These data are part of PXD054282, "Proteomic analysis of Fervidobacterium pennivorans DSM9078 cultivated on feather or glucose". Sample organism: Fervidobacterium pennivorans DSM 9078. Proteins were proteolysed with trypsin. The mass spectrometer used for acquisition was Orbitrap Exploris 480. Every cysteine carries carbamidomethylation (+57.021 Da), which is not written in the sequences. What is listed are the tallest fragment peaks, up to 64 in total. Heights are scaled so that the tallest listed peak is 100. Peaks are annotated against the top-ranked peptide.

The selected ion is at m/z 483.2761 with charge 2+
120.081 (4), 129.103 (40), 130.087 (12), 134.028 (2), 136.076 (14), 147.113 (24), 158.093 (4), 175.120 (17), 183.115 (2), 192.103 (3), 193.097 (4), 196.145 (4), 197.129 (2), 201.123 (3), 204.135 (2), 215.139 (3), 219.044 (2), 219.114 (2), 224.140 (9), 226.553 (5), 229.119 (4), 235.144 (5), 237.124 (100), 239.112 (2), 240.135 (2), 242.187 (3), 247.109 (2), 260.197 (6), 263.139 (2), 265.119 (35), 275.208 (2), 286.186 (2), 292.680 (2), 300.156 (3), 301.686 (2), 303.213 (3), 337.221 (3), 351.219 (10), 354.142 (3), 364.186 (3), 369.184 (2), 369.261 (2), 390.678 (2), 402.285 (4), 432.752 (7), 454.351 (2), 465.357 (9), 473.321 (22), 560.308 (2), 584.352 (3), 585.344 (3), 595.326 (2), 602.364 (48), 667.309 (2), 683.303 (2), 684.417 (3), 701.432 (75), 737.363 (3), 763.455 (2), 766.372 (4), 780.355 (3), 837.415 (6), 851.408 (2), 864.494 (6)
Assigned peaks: 136.076 is Y immonium, 158.093 is y1-NH3, 175.120 is y1, 201.123 is internal VE-CO, 229.119 is internal VE, 235.144 is internal YV-CO, 237.124 is a2, 247.109 is b2-H2O, 263.139 is internal YV, 265.119 is b2, 286.186 is y2-NH3, 292.680 is y5-H2O++, 300.156 is internal VEA, 301.686 is y5++, 303.213 is y2, 351.219 is y6++, 364.186 is b3, 402.285 is y3, 432.752 is y7++, 473.321 is y4, 584.352 is y5-H2O, 585.344 is y5-NH3, 602.364 is y5, 701.432 is y6, 864.494 is y7
Call: TYVEAVKR
Estimated confidence: 0.99
Runners-up: none close
Mods: none
Calculated mass: 964.5342 Da
Precursor error: +3.6 ppm
Explained intensity: 67%
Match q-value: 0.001
Observed mass: 964.538 Da
Residues the ladder does not order: none